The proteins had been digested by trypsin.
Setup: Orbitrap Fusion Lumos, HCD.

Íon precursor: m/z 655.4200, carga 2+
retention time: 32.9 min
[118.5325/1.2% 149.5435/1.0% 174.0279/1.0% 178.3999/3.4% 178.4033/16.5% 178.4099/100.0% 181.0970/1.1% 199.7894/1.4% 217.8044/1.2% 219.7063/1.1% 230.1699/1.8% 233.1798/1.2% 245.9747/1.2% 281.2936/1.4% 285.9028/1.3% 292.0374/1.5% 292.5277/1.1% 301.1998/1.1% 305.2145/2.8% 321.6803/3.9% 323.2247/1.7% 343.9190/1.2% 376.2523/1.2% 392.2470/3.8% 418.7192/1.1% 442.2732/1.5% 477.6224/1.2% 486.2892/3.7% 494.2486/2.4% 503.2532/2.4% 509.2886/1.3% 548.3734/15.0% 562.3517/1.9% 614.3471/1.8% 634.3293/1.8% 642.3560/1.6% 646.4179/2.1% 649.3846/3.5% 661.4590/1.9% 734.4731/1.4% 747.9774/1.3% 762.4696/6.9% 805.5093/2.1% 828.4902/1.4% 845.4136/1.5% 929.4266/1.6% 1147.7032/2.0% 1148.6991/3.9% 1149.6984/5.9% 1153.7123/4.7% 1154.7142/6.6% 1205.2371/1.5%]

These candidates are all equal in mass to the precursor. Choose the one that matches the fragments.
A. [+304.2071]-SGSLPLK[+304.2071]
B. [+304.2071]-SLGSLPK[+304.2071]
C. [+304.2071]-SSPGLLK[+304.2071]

Answer: B ([+304.2071]-SLGSLPK[+304.2071]). Matched b and y ions per candidate: 3 for A, 7 for B and 1 for C.

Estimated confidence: good
Annotated peaks: 305.21 [intact tag], 392.25 [b_1], 548.37 [y_2], 562.35 [b_3], 646.42 [precursor-H2O++], 649.38 [b_4], 661.46 [y_3], 734.47 [a_5], 762.47 [b_5], 805.51 [y_5]